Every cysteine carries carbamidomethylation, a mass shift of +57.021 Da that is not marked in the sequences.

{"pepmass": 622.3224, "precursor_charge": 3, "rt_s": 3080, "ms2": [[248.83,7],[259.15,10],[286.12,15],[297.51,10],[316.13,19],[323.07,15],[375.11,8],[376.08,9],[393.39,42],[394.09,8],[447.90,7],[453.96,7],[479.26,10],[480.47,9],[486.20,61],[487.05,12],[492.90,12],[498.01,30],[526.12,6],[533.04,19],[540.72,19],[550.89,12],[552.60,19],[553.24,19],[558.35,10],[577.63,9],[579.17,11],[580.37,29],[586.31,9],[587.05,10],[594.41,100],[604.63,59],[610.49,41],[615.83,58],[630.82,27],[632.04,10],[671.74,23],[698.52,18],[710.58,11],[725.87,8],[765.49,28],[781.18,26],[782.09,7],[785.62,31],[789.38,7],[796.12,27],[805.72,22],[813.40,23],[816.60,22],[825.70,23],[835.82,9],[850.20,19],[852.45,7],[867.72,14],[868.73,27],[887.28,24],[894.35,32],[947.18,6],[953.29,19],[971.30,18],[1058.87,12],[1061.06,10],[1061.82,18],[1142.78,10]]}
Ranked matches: {"EFVEEFIWPTLQAGAK": "90%"}
Theoretical neutral mass: 1863.9407 Da
Precursor mass error: +2.5 ppm
Explained intensity: 29%
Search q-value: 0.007
From protein: Argininosuccinate synthase (argG, A0A2T5IMJ8)
Protein's organism: Trichococcus patagoniensis
Residues whose order the peaks leave open: F2-V3, E4-F6, P9-A13, G14-K16
Assignments: {"486.20": "y9 2+", "393.39": "y8 2+", "894.35": "b7", "785.62": "y8", "580.37": "b9-H2O 2+", "868.73": "y15 2+", "630.82": "b10-H2O 2+", "796.12": "b13 2+", "781.18": "b6", "540.72": "b8 2+", "971.30": "y9", "376.08": "b3", "782.09": "b6 isotope", "447.90": "b7 2+"}

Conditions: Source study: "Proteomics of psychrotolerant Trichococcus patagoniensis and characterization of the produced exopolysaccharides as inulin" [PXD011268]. The sample material stems from Trichococcus patagoniensis. The sample: strain: DSM 18806T; material: cells; treatment: growth at 30 °C; extract: French press lysate, in-gel tryptic digest; fraction: gel slice b. Peptides were produced with trypsin as the protease. How were the spectra acquired? On LTQ Orbitrap, using CID. Fragment masses are of low resolution, good to about 0.5 m/z.